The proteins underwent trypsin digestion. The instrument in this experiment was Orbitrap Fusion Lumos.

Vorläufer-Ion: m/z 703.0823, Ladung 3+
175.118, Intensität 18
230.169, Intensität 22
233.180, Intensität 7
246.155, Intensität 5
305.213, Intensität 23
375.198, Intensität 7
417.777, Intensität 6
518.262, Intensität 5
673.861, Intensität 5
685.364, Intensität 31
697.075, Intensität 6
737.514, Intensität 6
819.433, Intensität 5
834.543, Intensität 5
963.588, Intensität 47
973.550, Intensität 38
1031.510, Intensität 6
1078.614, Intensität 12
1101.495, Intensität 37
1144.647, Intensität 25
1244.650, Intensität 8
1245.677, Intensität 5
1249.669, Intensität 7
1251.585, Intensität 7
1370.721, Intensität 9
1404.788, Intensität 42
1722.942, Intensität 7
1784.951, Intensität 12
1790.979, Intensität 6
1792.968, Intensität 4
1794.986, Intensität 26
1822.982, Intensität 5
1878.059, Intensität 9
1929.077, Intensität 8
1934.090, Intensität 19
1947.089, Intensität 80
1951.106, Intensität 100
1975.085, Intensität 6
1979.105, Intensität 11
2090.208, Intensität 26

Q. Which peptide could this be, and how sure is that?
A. (tmtpro)-K(tmtpro)YEDEINK(tmtpro)R 99%

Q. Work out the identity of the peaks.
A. 175.118 y1+, 305.213 intact tag, 417.777 y4++, 697.075 prec-H2O+++, 737.514 b1+, 834.543 y4+, 963.588 y5+, 1078.614 y6+, 1144.647 b4+, 1370.721 y8+